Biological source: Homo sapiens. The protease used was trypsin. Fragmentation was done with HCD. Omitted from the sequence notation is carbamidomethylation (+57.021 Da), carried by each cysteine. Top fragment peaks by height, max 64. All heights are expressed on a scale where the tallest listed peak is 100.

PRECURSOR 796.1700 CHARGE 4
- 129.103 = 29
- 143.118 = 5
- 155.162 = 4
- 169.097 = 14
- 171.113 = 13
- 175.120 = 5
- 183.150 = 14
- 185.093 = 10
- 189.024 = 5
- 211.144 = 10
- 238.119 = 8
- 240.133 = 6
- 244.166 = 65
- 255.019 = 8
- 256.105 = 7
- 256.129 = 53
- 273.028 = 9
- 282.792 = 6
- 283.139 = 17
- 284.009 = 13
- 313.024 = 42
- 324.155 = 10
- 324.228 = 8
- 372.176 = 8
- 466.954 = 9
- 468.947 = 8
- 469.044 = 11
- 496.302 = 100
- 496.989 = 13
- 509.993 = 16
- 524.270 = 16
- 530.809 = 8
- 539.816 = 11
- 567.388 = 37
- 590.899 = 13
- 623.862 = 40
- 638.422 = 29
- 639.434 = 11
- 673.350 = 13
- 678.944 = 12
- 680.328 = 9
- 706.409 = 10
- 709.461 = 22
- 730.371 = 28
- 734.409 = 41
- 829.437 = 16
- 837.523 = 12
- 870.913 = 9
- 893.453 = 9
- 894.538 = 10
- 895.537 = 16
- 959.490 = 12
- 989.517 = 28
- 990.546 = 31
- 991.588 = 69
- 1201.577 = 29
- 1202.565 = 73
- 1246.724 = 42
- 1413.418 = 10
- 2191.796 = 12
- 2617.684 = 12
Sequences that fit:
  KVSASAEGVQ[+0.9840]EDPPELSPIPASPGQAAPLLPK | 65%
  KVSASAEGVQEDPPELSPIPASPGQAAPLLPK isolated at M+1 | 25%
Marked peaks for the first candidate: 129.103: y1-H2O, 169.097: internal PA, 185.093: internal SP, 211.144: b2-NH3, 238.119: internal PAS-H2O, 240.133: internal AAP, 244.166: y2, 256.129: internal PAS, 283.139: internal PGQ, 324.155: internal PPE, 324.228: internal PLL, 496.302: y10^2+, 524.270: internal PPELS, 530.809: y11-H2O^2+, 539.816: y11^2+, 567.388: y5, 623.862: y13^2+, 638.422: y6, 673.350: b7, 709.461: y7, 730.371: b8, 829.437: b9, 837.523: y8, 894.538: y9, 959.490: b19-H2O^2+, 990.546: y20^2+, 991.588: y10, 1202.565: b12, 1246.724: y13